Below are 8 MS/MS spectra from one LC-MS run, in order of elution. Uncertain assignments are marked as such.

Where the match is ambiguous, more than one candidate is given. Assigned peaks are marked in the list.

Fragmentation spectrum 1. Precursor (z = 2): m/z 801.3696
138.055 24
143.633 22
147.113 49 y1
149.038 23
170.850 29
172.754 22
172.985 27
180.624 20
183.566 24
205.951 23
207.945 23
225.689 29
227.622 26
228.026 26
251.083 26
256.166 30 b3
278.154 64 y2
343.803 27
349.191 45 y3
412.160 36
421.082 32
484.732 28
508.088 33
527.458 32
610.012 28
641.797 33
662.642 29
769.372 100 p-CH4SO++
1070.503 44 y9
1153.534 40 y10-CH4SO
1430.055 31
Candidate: AALEM(ox)DKNNSYAMK
Reliability: very likely, 90%
Modified residues: oxidation on M5
Molecular formula: C66H108N18O24S2
Theoretical neutral mass: 1600.7225 Da
Explained intensity: 36%
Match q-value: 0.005
Protein match: Tetratricopeptide TPR_2 repeat protein (Fjoh_0848, A5FLN2)
Position in protein: 328-341
Taxon: Flavobacterium johnsoniae

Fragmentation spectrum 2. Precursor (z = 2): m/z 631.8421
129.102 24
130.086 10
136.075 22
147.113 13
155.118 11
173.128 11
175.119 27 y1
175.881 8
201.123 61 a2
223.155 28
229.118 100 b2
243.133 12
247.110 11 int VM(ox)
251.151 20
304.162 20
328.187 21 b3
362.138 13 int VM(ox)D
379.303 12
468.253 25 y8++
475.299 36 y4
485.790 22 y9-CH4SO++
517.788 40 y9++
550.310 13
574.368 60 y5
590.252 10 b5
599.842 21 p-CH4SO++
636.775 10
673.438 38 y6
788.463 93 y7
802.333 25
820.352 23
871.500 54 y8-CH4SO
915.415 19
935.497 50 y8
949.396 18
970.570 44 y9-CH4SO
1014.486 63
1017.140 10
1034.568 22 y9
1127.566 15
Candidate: VEVM(ox)DVVTAKR
Reliability: near certain, 99%
Modified residues: oxidation on M4
Molecular formula: C53H95N15O18S
Theoretical neutral mass: 1261.6700 Da
Explained intensity: 66%
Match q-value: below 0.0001
Protein match: Hypothetical lipoprotein (Fjoh_1874, A5FIR7)
Position in protein: 111-121
Taxon: Flavobacterium johnsoniae
Further peaks fit a co-eluting peptide: HIVLPEGNDDR [z=2] - b2 251.151, y7 802.333, y8 915.415, y9 1014.486, y10 1127.566

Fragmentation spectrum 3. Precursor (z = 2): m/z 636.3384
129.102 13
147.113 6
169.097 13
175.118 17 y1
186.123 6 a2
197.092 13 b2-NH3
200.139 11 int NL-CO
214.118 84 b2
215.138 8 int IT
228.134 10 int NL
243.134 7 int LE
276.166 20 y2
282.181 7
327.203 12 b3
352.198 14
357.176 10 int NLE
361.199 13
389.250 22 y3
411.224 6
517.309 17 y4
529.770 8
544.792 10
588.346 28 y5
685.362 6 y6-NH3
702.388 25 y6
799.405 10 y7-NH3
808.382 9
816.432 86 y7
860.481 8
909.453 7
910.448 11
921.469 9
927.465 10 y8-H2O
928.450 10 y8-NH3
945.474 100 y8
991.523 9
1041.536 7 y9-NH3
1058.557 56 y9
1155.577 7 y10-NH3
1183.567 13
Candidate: VNLENNAQITR
Reliability: near certain, 99%
Modified residues: none
Molecular formula: C52H90N18O19
Theoretical neutral mass: 1270.6630 Da
Explained intensity: 79%
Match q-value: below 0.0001
Protein match: RemA (remA, A5FLS4)
Position in protein: 1421-1431
Taxon: Flavobacterium johnsoniae

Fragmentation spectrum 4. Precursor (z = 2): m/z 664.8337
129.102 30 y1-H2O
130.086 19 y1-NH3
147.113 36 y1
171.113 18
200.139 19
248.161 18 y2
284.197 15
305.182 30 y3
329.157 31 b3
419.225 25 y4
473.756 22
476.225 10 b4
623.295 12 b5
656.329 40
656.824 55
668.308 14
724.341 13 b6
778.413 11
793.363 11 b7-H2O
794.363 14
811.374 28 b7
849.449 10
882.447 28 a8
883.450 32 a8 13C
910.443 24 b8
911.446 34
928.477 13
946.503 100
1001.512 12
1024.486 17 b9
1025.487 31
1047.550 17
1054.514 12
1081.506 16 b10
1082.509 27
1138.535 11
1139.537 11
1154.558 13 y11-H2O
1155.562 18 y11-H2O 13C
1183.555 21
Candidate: RGDFFTSVNGTK
Reliability: near certain, 99%
Modified residues: none
Molecular formula: C58H89N17O19
Theoretical neutral mass: 1327.6521 Da
Explained intensity: 45%
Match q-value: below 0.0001
Protein match: Peptidase S41, subfamily S41A unassigned peptidases (Fjoh_0093, A5FNT1)
Position in protein: 157-168
Taxon: Flavobacterium johnsoniae

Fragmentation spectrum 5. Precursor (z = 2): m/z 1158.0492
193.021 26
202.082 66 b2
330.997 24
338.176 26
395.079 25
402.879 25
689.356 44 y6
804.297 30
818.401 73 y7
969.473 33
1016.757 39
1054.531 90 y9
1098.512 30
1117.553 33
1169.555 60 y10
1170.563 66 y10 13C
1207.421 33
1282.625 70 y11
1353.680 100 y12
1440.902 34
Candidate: SNITGDM(ox)NIAIDHVEGELTNR
Reliability: very likely, 90%
Modified residues: oxidation on M7
Molecular formula: C94H155N29O37S
Theoretical neutral mass: 2314.0859 Da
Explained intensity: 61%
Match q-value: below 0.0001
Protein match: T9SS type A sorting domain-containing protein (Fjoh_3108, A5FF99)
Position in protein: 131-151
Taxon: Flavobacterium johnsoniae

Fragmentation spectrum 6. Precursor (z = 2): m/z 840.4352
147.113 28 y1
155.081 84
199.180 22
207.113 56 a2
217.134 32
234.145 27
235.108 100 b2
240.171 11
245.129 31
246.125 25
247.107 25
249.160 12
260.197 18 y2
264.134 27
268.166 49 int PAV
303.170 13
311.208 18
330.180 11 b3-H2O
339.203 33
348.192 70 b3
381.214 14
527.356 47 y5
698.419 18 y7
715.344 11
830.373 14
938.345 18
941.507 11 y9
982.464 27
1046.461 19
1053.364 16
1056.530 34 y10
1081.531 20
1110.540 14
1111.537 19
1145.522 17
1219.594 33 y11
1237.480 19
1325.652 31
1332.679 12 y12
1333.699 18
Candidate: SFLLYDQDGNPAVIK
Reliability: near certain, 99%
Modified residues: none
Molecular formula: C77H118N18O24
Theoretical neutral mass: 1678.8566 Da
Explained intensity: 44%
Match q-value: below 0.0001
Protein match: Candidate alpha,alpha-trehalase Glycoside hydrolase family 37 (Fjoh_1262, A5FKH1)
Position in protein: 35-49
Taxon: Flavobacterium johnsoniae

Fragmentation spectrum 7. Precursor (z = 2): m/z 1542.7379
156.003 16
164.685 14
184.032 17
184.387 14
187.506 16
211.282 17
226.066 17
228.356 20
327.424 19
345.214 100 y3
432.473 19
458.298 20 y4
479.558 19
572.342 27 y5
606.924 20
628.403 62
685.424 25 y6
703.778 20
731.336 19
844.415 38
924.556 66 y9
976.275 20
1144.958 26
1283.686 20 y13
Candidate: NDGTLWTWGNNDEGQLGNSTPAAINIPTK
Reliability: toss-up, 60%

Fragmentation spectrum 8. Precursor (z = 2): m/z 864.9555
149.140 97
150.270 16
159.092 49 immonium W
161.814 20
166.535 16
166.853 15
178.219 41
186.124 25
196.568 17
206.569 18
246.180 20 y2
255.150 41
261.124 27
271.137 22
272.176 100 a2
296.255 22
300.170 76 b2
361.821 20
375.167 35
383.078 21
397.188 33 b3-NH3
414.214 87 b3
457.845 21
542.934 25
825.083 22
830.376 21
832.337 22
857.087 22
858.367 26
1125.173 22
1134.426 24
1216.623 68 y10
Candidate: WLNVPYESAFYLVK
Reliability: very likely, 90%
Modified residues: none
Molecular formula: C86H121N17O21
Theoretical neutral mass: 1727.8923 Da
Explained intensity: 40%
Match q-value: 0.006
Protein match: Pyridoxal-dependent decarboxylase (Fjoh_1514, A5FJS8)
Position in protein: 296-309
Taxon: Flavobacterium johnsoniae

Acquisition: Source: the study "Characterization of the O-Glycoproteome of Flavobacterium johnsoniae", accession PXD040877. Sample species: Flavobacterium johnsoniae UW101. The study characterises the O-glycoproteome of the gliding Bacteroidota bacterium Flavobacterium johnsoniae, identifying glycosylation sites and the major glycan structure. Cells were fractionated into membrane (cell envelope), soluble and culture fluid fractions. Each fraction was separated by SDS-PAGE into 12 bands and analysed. Conditions of this sample: strain: UW101; extract: SDS-PAGE gel bands, trypsin digest. Proteolysis: trypsin. These spectra were measured on Orbitrap Fusion Lumos.